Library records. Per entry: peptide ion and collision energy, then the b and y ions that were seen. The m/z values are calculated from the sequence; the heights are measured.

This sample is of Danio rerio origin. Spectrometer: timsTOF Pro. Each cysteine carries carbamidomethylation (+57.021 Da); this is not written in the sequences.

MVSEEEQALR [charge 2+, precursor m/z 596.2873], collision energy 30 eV
231.116|22 (b2)
288.203|10 (y2)
318.148|17 (b3)
359.240|26 (y3)
447.191|3 (b4)
487.299|46 (y4)
576.233|4 (b5)
616.341|100 (y5)
705.276|11 (b6)
745.384|63 (y6)
874.427|21 (y7)
904.372|4 (b8)
961.458|96 (y8)
1060.527|23 (y9)

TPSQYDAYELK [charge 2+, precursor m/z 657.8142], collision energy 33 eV
260.197|67 (y2)
286.140|52 (b3)
389.239|76 (y3)
414.198|72 (b4)
552.303|69 (y4)
577.262|69 (b5)
623.340|90 (y5)
692.289|53 (b6)
738.367|88 (y6)
763.326|36 (b7)
901.430|100 (y7)
926.389|33 (b8)
1029.489|19 (y8)
1055.432|33 (b9)
1116.521|50 (y9)
1213.573|41 (y10)

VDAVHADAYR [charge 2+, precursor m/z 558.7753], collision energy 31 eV
286.140|58 (b3)
338.182|15 (y2)
409.219|16 (y3)
522.267|31 (b5)
524.246|44 (y4)
595.283|100 (y5)
708.331|19 (b7)
732.342|84 (y6)
779.368|36 (b8)
831.411|27 (y7)
902.448|20 (y8)
1017.475|11 (y9)

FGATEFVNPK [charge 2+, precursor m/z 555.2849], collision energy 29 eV
205.097|18 (b2)
244.166|100 (y2)
276.134|40 (b3)
358.208|43 (y3)
377.182|30 (b4)
457.277|43 (y4)
506.225|59 (b5)
604.345|70 (y5)
653.293|21 (b6)
733.388|28 (y6)
834.436|30 (y7)
905.473|12 (y8)
962.494|10 (y9)

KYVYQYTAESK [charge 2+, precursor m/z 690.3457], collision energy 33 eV
292.166|91 (b2)
363.187|58 (y3)
391.234|56 (b3)
434.225|74 (y4)
535.272|88 (y5)
554.297|65 (b4)
682.356|77 (b5)
698.336|85 (y6)
826.394|50 (y7)
845.419|27 (b6)
946.467|30 (b7)
989.457|14 (y8)
1017.504|18 (b8)
1088.526|100 (y9)
1146.547|15 (b9)
1251.589|65 (y10)

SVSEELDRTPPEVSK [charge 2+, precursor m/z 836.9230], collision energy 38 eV
234.145|77 (y2)
274.140|18 (b3)
333.213|79 (y3)
532.225|37 (b5)
559.309|33 (y5)
645.309|18 (b6)
656.361|100 (y6)
757.409|37 (y7)
760.336|16 (b7)
913.510|40 (y8)
916.437|49 (b8)
1017.485|93 (b9)
1028.537|19 (y9)
1340.633|16 (b12)
1399.706|16 (y12)

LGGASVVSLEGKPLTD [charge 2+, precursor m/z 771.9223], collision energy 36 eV
228.134|31 (b3)
235.092|15 (y2)
299.171|31 (b4)
386.203|34 (b5)
445.229|100 (y4)
485.272|86 (b6)
573.324|33 (y5)
584.340|44 (b7)
630.346|70 (y6)
671.372|43 (b8)
759.388|91 (y7)
784.456|21 (b9)
872.472|42 (y8)
913.499|29 (b10)
959.504|96 (y9)
970.520|4 (b11)
1058.573|67 (y10)
1098.615|17 (b12)
1157.641|13 (y11)
1195.668|13 (b13)
1244.673|22 (y12)
1308.752|4 (b14)

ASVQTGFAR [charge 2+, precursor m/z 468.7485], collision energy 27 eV
246.156|28 (y2)
258.145|15 (b3)
386.203|15 (b4)
393.224|29 (y3)
450.246|100 (y4)
551.294|96 (y5)
679.352|54 (y6)
691.341|7 (b7)
778.421|34 (y7)
865.453|23 (y8)

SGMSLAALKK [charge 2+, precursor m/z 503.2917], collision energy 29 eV
275.208|14 (y2)
276.101|10 (b3)
363.133|7 (b4)
388.292|13 (y3)
459.329|21 (y4)
476.217|3 (b5)
530.366|66 (y5)
547.254|5 (b6)
618.292|3 (b7)
643.450|47 (y6)
730.482|100 (y7)
731.376|3 (b8)
859.471|4 (b9)
861.523|14 (y8)
918.544|4 (y9)

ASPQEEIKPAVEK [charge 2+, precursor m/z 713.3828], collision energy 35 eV
276.155|56 (y2)
375.224|24 (y3)
384.188|89 (b4)
513.230|40 (b5)
543.314|91 (y5)
642.273|59 (b6)
671.409|100 (y6)
755.357|42 (b7)
784.493|10 (y7)
883.452|56 (b8)
913.535|11 (y8)
1042.578|34 (y9)
1170.636|10 (y10)

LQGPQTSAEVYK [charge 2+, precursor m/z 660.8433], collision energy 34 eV
242.150|25 (b2)
299.171|61 (b3)
310.176|85 (y2)
409.245|44 (y3)
524.283|20 (b5)
538.287|44 (y4)
609.324|50 (y5)
625.330|60 (b6)
696.356|46 (y6)
783.400|24 (b8)
797.404|55 (y7)
925.463|19 (y8)
1011.511|36 (b10)
1022.515|28 (y9)
1079.537|100 (y10)